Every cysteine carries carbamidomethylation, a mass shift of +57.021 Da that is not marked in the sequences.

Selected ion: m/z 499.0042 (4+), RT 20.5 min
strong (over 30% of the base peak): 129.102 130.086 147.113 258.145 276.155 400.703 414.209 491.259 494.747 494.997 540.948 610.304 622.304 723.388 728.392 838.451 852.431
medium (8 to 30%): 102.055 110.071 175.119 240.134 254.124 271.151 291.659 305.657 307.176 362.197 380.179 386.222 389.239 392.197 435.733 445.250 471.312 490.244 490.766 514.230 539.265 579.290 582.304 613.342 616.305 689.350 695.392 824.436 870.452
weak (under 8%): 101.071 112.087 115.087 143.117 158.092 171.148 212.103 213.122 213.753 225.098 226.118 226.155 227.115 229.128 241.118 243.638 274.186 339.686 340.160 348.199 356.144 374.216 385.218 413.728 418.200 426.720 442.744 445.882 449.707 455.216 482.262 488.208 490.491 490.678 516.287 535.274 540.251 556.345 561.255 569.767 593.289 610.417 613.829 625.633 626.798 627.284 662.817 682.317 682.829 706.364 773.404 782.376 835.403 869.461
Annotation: 175.119: y1+, 374.216: y3+, 445.250: y4+, 516.287: y5+, 613.342: y6+, 307.176: y6++, 838.451: y8+, 689.350: y13++, 540.948: y15+++, 579.290: y16+++, 622.304: y17+++, 258.145: b2+, 616.305: b5+, 626.798: b11++, 418.200: b11+++, 158.092: y1-NH3+, 229.128: y2-NH3+, 240.134: b2-H2O+, 241.118: b2-NH3+, 356.144: b3-NH3+, 569.767: b10-NH3++, 682.317: b12-NH3++, 494.747: prec-NH3++++, 488.208: int(EDSR), 540.251: int(PGNRD), 101.071: Q immonium, 102.055: E immonium, 112.087: R-NH3 immonium, 494.997: prec-NH3++++ isotope
Peptide candidates: {"KEDSRPGNRDPQPAAQAR": "99%"}
Modified residues: none
Elemental formula: C80H133N31O29
Calculated monoisotopic mass: 1991.9885 Da
Precursor error: -0.4 ppm
Explained intensity: 32%
Bonds covered: 11 of 17
Species: Mus musculus
Precursor neutral mass: 1991.988 Da

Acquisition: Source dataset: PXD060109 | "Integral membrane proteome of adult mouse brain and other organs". organism=Mus musculus. Sample conditions: genotype: wild type; material: intestine; extract: integral membrane fraction (carbonate-extracted); time: adult. Digest: trypsin.